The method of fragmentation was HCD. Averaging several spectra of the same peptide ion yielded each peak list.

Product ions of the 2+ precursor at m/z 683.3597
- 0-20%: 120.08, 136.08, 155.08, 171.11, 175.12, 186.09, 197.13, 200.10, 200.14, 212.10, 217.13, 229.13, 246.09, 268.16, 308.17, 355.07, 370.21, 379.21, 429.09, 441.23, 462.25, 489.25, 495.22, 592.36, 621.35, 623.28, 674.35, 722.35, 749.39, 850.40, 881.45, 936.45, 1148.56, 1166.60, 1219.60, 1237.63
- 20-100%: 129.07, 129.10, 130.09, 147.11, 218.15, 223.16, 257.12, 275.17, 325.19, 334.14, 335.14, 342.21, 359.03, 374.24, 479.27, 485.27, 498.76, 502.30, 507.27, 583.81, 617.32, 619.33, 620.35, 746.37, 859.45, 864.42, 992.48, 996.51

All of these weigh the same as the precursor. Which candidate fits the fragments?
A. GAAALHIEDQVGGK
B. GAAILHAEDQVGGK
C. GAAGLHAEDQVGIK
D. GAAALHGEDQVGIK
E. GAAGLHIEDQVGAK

The answer is E. b and y ions matched in the spectrum: 8 for A, 8 for B, 14 for C, 8 for D and 23 for E.

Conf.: firm, 99%
Identified fragments:
129.07	b2
129.10	y1-H2O
130.09	y1-NH3
147.11	y1
171.11	int GL
200.10	b3
200.14	y2-H2O
218.15	y2
229.13	a4
257.12	b4
275.17	y3
308.17	int GLH
342.21	a5
370.21	b5
374.24	y4
379.21	int AGLH
479.27	a6
485.27	y5-NH3
489.25	b6-H2O
495.22	int HIED
498.76	y9^2
502.30	y5
507.27	b6
583.81	y11^2
592.36	a7
617.32	y6
619.33	y12^2
620.35	b7
621.35	b7 M+1
674.35	p-H2O^2
746.37	y7
749.39	b8
859.45	y8
864.42	b9
992.48	b10
996.51	y9
1148.56	b12
1219.60	b13